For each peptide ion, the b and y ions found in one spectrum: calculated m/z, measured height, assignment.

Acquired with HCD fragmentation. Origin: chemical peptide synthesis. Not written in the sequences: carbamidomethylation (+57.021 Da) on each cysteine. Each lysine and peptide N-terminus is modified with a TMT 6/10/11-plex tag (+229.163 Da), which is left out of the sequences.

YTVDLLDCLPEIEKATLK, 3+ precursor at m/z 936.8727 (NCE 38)
(376.276 54.83) (y(1))
(393.234 44.09) (b(1))
(489.360 16.13) (y(2))
(494.281 33.33) (b(2))
(509.855 21.51) (y(5)²⁺)
(574.376 8.60) (y(6)²⁺)
(590.407 29.03) (y(3))
(593.350 21.51) (b(3))
(630.918 26.88) (y(7)²⁺)
(661.445 23.66) (y(4))
(708.377 100.00) (b(4))
(743.966 94.63) (y(9)²⁺)
(800.508 10.75) (y(10)²⁺)
(821.461 53.76) (b(5))
(880.523 43.02) (y(11)²⁺)
(934.545 19.36) (b(6))
(938.037 12.90) (y(12)²⁺)
(994.579 10.75) (y(13)²⁺)
(1018.703 12.90) (y(5))
(1049.572 38.72) (b(7))
(1051.121 11.83) (y(14)²⁺)
(1108.634 12.90) (y(15)²⁺)
(1147.745 10.75) (y(6))
(1208.692 9.68) (y(17)²⁺)
(1209.602 17.20) (b(8))
(1322.686 13.98) (b(9))
(1486.925 20.43) (y(9))

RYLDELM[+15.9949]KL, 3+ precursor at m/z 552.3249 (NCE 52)
(132.102 2.00) (y(1))
(193.639 26.00) (b(1)²⁺)
(275.171 8.00) (b(2)²⁺)
(331.713 5.00) (b(3)²⁺)
(386.271 17.00) (b(1))
(389.226 100.00) (b(4)²⁺)
(453.748 15.00) (b(5)²⁺)
(489.360 16.00) (y(2))
(510.290 2.00) (b(6)²⁺)
(549.335 5.00) (b(2))
(662.419 5.00) (b(3))
(762.436 2.00) (b(8)²⁺)
(777.446 25.00) (b(4))
(906.488 6.00) (b(5))
(1019.572 1.00) (b(6))

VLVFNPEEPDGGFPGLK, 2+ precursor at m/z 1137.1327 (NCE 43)
(329.239 91.99) (b(1))
(376.276 32.01) (y(1))
(442.323 100.00) (b(2))
(489.360 8.00) (y(2))
(541.391 54.00) (b(3))
(546.381 6.00) (y(3))
(643.434 64.01) (y(4))
(688.460 16.00) (b(4))
(790.502 4.00) (y(5))
(802.502 12.00) (b(5))
(847.524 2.00) (y(6))
(904.545 10.00) (y(7))
(1028.598 2.00) (b(7))
(1116.625 5.00) (y(9))

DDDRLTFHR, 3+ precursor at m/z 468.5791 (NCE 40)
(156.593 1.00) (y(2)²⁺)
(175.119 100.00) (y(1))
(230.127 1.00) (y(3)²⁺)
(280.651 1.00) (y(4)²⁺)
(312.178 14.00) (y(2))
(337.193 1.00) (y(5)²⁺)
(345.197 31.01) (b(1))
(366.180 15.00) (b(4)²⁺)
(415.243 21.00) (y(6)²⁺)
(422.722 3.00) (b(5)²⁺)
(459.246 28.00) (y(3))
(460.224 64.99) (b(2))
(472.757 27.00) (y(7)²⁺)
(473.246 21.00) (b(6)²⁺)
(530.270 6.00) (y(8)²⁺)
(546.780 6.00) (b(7)²⁺)
(560.294 31.01) (y(4))
(575.251 36.01) (b(3))
(615.309 5.00) (b(8)²⁺)
(673.378 21.00) (y(5))
(731.352 1.00) (b(4))
(945.484 1.00) (b(6))
(1092.552 2.00) (b(7))

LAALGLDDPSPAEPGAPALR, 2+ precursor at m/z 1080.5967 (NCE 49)
(175.119 37.99) (y(1))
(288.203 5.00) (y(2))
(343.254 96.00) (b(1))
(359.240 1.00) (y(3))
(414.291 100.00) (b(2))
(456.293 17.00) (y(4))
(485.328 56.98) (b(3))
(527.330 4.00) (y(5))
(584.352 2.00) (y(6))
(598.413 14.00) (b(4))
(655.434 15.00) (b(5))
(681.404 46.00) (y(7))
(768.518 2.00) (b(6))
(883.545 6.00) (b(7))
(978.537 5.00) (y(10))
(998.572 8.00) (b(8))
(1162.621 16.00) (y(12))

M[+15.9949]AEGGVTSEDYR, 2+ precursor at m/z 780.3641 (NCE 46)
(175.119 31.01) (y(1))
(338.182 100.00) (y(2))
(377.206 2.00) (b(1))
(453.209 5.00) (y(3))
(582.252 2.00) (y(4))
(669.284 4.00) (y(5))
(691.328 3.00) (b(5))
(770.332 2.00) (y(6))
(983.443 5.00) (y(9))
(1112.485 1.00) (y(10))
(1183.523 3.00) (y(11))

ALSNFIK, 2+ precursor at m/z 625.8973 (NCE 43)
(301.207 100.00) (b(1))
(376.276 73.00) (y(1))
(414.291 38.99) (b(2))
(489.360 28.00) (y(2))
(501.323 28.00) (b(3))
(615.366 48.00) (b(4))
(636.428 14.00) (y(3))
(750.471 8.00) (y(4))
(762.435 32.01) (b(5))
(837.503 16.00) (y(5))
(875.519 8.00) (b(6))
(950.587 6.00) (y(6))